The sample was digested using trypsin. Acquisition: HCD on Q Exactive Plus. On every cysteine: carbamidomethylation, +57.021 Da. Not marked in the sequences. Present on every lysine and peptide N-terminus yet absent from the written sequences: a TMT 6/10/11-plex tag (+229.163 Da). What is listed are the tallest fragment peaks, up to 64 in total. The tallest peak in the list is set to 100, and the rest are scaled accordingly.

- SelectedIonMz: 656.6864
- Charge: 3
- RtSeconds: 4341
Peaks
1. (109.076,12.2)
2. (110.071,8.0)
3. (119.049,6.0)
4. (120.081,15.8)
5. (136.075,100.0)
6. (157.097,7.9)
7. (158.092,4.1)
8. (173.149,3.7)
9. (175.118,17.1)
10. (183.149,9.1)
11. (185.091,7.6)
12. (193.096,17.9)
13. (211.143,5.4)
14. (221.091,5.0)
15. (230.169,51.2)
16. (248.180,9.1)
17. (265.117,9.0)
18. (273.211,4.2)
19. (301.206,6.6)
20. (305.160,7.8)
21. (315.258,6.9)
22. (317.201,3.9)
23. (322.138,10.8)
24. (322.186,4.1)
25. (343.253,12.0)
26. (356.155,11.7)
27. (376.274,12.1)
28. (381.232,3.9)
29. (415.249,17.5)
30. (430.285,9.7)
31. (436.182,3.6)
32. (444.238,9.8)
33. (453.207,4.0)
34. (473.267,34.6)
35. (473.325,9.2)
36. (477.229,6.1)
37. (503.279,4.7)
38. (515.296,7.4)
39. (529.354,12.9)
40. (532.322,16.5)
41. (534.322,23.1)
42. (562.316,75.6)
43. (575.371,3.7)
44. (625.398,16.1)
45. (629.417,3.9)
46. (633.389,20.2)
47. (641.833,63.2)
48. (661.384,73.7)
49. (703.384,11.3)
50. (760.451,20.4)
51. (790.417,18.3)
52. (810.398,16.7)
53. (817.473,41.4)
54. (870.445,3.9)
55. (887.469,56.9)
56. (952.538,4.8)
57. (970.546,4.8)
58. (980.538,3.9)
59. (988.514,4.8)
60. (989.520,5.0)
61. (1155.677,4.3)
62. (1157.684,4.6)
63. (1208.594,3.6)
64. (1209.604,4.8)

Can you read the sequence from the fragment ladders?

A precursor at m/z 656.6864 with charge 3+ means a neutral mass of 1967.037 Da.

y ladder (C-terminus first), start = water + proton (19.018):
y1 175.118: +156.100 = R
y2 322.186: +147.068 = F
y4 532.322: +210.136 = perhaps L/I + P (order unknown)
y6 703.384: +171.062 = perhaps G + N (order unknown)
y7 790.417: +87.033 = S
y8 887.469: +97.052 = P
y9 988.514: +101.045 = T
y11 1208.594: +220.080 = perhaps G + Y (order unknown)
MH+ exceeds the last y ion by 759.45, corresponding to a gap (residues unknown)

We read the b series from the N-terminus, starting from a proton (1.007):
b1 301.206: +300.199 = A with the terminal +229.16
b? 415.249: +114.043 = a gap consistent with N, or G + G
b? 562.316: +147.067 = F
b? 661.384: +99.068 = V
b? 760.451: +99.067 = V
b? 817.473: +57.022 = G
b? 980.538: +163.065 = Y

Sequence with mass gaps: A<114.043>FVVGYTPS<171.062><210.136>FR.

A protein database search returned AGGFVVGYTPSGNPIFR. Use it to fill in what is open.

114.043: GG, 114.043 by calculation
171.062: GN, 171.064 by calculation
210.136: PI, 210.137 by calculation
The peptide's calculated mass is 1967.047 Da.

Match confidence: 0.99
Ions assigned: 120.081 (immonium F), 136.075 (immonium Y), 157.097 (int VG), 158.092 (y1-NH3), 175.118 (y1), 183.149 (int PI-CO), 185.091 (int PS), 193.096 (int GY-CO), 211.143 (int PI), 221.091 (int GY), 230.169 (intact tag), 265.117 (int YT), 273.211 (a1), 301.206 (b1), 305.160 (y2-NH3), 322.138 (int GYT), 322.186 (y2), 356.155 (int PSGN), 415.249 (b3), 444.238 (y8^2), 453.207 (int PSGNP), 515.296 (y4-NH3), 532.322 (y4), 534.322 (a4), 562.316 (b4), 633.389 (a5), 661.384 (b5), 703.384 (y6), 760.451 (b6), 790.417 (y7), 817.473 (b7), 870.445 (y8-NH3), 887.469 (y8), 952.538 (a8), 980.538 (b8), 988.514 (y9), 989.520 (y9 13C), 1208.594 (y11), 1209.604 (y11 13C)